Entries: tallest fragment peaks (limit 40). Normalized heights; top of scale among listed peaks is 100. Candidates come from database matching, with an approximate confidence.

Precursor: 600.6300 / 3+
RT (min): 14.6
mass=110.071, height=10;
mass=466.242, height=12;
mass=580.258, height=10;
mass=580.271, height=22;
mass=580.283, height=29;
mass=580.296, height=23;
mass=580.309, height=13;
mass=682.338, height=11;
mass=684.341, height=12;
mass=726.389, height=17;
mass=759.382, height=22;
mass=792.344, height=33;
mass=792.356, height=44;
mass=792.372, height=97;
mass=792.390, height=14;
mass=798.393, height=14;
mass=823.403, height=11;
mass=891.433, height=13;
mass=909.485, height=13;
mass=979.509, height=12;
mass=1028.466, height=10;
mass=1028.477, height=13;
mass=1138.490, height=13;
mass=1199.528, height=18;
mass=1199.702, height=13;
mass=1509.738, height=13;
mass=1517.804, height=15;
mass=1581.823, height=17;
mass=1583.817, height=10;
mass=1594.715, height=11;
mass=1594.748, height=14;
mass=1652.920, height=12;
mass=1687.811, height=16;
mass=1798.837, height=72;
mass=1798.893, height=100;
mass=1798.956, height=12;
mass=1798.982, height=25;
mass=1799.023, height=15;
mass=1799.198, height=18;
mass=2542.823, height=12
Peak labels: imm. H 110.071, y4 580.283, y12^2+ 759.382, y6 792.356, y13^2+ 823.403, y7 891.433, y8 1028.477
Call: GPQFTLQHVPDYRQN
ID confidence: 0.90
Runners-up: none close
Modified residues: none; Theoretical neutral mass: 1798.8751 Da; Share of listed intensity explained: 17%; Measured neutral mass: 1798.868 Da; Residues whose order the peaks leave open: G1-P2, F4-Q7, P10-D11, Y12-N15

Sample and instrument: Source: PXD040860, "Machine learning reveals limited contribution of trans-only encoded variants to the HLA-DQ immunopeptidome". The material is from Homo sapiens. Recorded for this sample: run type: fraction series; strain: IHW09004; material: HLA-homozygous B lymphoblastoid cells; medium: RPMI with 15% fetal bovine serum and sodium pyruvate; extract: HLA-DQ-bound peptides (SPVL3 antibody affinity eluate); fraction: RP-HPLC fraction 20. No enzymatic digestion preceded the measurement of these peptides. Source instrument: TripleTOF 5600.